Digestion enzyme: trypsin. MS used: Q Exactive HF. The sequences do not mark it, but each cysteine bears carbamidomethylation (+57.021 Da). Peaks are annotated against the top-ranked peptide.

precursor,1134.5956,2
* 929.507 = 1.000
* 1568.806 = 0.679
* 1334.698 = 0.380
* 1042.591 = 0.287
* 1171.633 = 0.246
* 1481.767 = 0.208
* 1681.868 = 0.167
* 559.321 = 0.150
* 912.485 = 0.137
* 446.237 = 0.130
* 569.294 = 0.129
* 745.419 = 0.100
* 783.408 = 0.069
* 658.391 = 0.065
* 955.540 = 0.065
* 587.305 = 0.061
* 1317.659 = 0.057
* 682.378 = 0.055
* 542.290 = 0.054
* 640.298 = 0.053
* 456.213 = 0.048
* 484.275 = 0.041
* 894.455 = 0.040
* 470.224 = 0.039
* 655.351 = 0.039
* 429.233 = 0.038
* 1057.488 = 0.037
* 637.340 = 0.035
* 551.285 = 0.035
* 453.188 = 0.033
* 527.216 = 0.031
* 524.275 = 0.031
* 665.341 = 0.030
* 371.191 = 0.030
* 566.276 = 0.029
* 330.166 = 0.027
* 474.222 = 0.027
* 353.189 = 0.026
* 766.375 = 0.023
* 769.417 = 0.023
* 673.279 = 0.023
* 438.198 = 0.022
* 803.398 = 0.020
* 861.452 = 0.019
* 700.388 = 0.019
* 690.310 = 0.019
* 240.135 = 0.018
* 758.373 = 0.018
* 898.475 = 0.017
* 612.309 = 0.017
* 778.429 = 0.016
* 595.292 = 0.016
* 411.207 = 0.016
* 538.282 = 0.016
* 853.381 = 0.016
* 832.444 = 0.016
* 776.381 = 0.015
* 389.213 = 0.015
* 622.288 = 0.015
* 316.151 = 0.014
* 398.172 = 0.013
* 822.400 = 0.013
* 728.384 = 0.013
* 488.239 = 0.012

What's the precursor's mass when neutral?
With 1.00728 as the proton mass, (m/z − 1.00728) × 2 = 2267.177 Da.

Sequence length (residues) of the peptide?
The peptide is 21 residues long.

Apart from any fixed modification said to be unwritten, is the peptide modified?
No, nothing to report.

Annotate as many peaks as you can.
389.21  y3
446.24  y4
559.32  y5
658.39  y6
745.42  y7
929.51  y9
1042.59  y10
1171.63  y11
1334.70  y12
1481.77  y13
1568.81  y14
1681.87  y15
474.22  b5
587.31  b6
700.39  b7
542.29  y5-NH3
912.49  y9-NH3
240.14  b3-H2O
456.21  b5-H2O
569.29  b6-H2O
682.38  b7-H2O
769.42  b8-H2O
316.15  VTD internal
330.17  TDL internal
371.19  PSSV internal
398.17  SFY internal
429.23  VTDL internal
484.28  PSSVI internal
527.22  SFYE internal

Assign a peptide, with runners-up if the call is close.
GTVTDLISFYELPSSVIGNQK
Match probability: 99%
Runners-up: nothing close

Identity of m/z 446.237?
The peak at m/z 446.237 belongs to y4, i.e. the last 4 residues (GNQK), charge 1+.

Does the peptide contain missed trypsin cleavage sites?
Missed cleavages: none.